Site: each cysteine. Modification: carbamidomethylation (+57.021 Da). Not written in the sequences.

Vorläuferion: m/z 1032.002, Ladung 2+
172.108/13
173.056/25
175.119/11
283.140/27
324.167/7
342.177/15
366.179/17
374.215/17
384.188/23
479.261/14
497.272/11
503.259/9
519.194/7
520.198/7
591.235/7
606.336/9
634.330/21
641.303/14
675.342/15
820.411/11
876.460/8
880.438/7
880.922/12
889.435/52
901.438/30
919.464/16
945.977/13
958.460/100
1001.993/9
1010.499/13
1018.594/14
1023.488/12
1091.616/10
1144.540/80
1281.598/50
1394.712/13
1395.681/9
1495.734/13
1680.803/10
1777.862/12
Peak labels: 173.056 [b1] | 175.119 [y1] | 283.140 [int PGQ] | 374.215 [y4] | 384.188 [int PGQT] | 497.272 [int PGQTL] | 503.259 [y5] | 634.330 [int PGQTLH] | 641.303 [y12^2+] | 675.342 [y7] | 880.438 [y17-H2O^2+] | 880.922 [b16^2+] | 889.435 [y17^2+] | 901.438 [y9] | 919.464 [b8] | 945.977 [y18^2+] | 958.460 [y10] | 1023.488 [precursor-NH3^2+] | 1144.540 [y11] | 1281.598 [y12] | 1495.734 [y14] | 1680.803 [y16] | 1777.862 [y17]
Peptide call: [+43.0058]-ELPGQTLHWGPEATEAAGR [high, 99%]
Modifications: carbamylation on the N-terminus | Explained intensity: 76% | Species: Homo sapiens | Neutral mass: 2061.989 Da | Order not fixed by the main ion series: G4-Q5, T6-L7, P11-E12, A13-T14, A17-G18

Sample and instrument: This sample is of Homo sapiens origin. Recorded for this sample: clinical group: histologically normal; time: adult; material: monocytes; extract: basic reversed-phase peptide fractionation; method: basic reversed-phase fractionation, LTQ Orbitrap Elite; fraction: 06. Proteins were digested with trypsin. Ion dissociation was performed by HCD.